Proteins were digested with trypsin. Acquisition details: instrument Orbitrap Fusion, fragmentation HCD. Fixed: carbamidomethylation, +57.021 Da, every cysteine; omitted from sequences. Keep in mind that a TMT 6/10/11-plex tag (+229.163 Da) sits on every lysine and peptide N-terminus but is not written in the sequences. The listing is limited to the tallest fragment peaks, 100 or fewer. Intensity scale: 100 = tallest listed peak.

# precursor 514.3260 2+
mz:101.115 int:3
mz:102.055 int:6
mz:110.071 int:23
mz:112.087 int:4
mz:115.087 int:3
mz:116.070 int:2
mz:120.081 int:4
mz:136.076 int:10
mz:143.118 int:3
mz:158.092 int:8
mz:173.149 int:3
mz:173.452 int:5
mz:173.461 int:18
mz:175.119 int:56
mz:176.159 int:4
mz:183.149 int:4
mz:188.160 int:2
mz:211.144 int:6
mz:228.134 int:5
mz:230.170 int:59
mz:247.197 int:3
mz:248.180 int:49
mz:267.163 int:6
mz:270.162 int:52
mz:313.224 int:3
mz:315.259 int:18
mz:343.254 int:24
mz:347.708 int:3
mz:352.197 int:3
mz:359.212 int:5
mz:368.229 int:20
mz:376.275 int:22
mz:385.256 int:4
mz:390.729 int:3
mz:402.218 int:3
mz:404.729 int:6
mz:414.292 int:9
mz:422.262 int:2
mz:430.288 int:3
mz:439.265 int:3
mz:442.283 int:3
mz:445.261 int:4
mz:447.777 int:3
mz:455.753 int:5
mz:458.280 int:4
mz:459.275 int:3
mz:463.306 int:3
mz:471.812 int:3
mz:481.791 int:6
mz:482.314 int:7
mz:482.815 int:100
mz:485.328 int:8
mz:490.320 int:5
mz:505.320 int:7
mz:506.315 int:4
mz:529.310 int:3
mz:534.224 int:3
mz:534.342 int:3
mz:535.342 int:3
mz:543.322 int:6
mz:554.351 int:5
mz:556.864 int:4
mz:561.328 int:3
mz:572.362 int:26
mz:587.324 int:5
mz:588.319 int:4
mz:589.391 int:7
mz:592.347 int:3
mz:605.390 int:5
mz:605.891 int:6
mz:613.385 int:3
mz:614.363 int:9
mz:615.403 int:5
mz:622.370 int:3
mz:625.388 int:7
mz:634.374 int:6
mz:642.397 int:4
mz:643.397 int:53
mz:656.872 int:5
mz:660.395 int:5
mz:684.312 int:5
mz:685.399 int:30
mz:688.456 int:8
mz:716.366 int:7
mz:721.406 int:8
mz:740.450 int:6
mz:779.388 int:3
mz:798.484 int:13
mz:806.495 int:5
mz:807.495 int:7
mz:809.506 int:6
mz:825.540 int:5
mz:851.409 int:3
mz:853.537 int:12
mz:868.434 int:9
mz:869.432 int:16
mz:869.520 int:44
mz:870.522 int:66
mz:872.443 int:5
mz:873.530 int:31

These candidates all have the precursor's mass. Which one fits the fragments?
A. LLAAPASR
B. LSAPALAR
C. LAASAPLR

C, peptide LAASAPLR. b and y ions matched in the spectrum: 4 for A, 5 for B and 12 for C.

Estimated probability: 99%
Ion assignments: 230.170 -> tag ion, 175.119 -> y1, 643.397 -> b5, 685.399 -> y7, 572.362 -> b4, 343.254 -> b1, 368.229 -> y3-NH3, 315.259 -> a1, 853.537 -> b7, 614.363 -> y6, 414.292 -> b2, 485.328 -> b3, 158.092 -> y1-NH3, 625.388 -> b5-H2O, 505.320 -> precursor-H2O^2+, 740.450 -> b6, 543.322 -> y5, 615.403 -> a5, 825.540 -> a7, 554.351 -> b4-H2O, 385.256 -> y3, 112.087 -> imm(R-NH3), 439.265 -> y4-NH3